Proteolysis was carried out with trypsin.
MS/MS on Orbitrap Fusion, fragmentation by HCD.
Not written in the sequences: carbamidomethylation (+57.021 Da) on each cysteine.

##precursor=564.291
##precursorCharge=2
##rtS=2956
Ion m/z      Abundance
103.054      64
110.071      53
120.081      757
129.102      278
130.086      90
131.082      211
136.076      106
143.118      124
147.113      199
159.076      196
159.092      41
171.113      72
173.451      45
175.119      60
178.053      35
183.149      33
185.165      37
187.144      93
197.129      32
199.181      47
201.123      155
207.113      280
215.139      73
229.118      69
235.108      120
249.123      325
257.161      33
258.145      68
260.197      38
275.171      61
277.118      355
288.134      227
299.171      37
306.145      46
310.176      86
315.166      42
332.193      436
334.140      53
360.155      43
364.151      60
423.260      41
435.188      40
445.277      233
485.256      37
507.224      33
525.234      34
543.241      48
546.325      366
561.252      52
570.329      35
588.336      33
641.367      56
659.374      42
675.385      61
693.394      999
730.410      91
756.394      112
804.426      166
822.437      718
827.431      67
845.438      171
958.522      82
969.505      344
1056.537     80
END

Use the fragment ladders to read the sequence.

The precursor ion (m/z 564.291, charge 2+) has a neutral mass of 1126.567 Da.

We read the y series from the C-terminus, starting from water plus a proton (19.018):
y1 147.113: +128.095 = K
y2 275.171: +128.058 = Q
y3 332.193: +57.022 = G
y4 445.277: +113.084 = L/I
y5 546.325: +101.048 = T
y6 693.394: +147.069 = F
y7 822.437: +129.043 = E
y8 969.505: +147.068 = F
y9 1056.537: +87.032 = S
Taking the last y ion from MH+ leaves 71.04 = A

With a proton (1.007) as the starting point, the b ladder from the N-terminus reads:
b2 159.076: +158.069 = a gap that could be A + S, or G + T
b3 306.145: +147.069 = F
b4 435.188: +129.043 = E

Record: peptide ASFEFTIGQK, matched; mass 1126.566 Da, calculated. The mass differences alone cannot distinguish L from I.

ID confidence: high, 99%
What each peak is: [(693.394, "y6"), (120.081, "F immonium"), (822.437, "y7"), (332.193, "y3"), (546.325, "y5"), (277.118, "internal-FE"), (969.505, "y8"), (249.123, "internal-FT"), (207.113, "internal-SF-CO"), (129.102, "y1-H2O"), (445.277, "y4"), (288.134, "b3-H2O"), (131.082, "a2"), (147.113, "y1"), (159.076, "b2"), (804.426, "y7-H2O"), (143.118, "internal-IG-CO"), (235.108, "internal-SF"), (187.144, "internal-TI-CO"), (130.086, "y1-NH3"), (1056.537, "y9"), (215.139, "internal-TI"), (171.113, "internal-IG"), (258.145, "y2-NH3"), (675.385, "y6-H2O"), (275.171, "y2"), (364.151, "internal-SFE"), (306.145, "b3"), (315.166, "y3-NH3"), (435.188, "b4"), (299.171, "internal-IGQ"), (485.256, "y8++"), (525.234, "internal-FEFT"), (257.161, "y2-H2O"), (197.129, "internal-TI-H2O")]
Probable co-eluting peptide: SKDETLSTADAFLYK, charge 3, m/z 563.62; its peaks: y2 310.176, y3 423.260, b5 561.252, y4 570.329, y5 641.367, y6 756.394, y7 827.431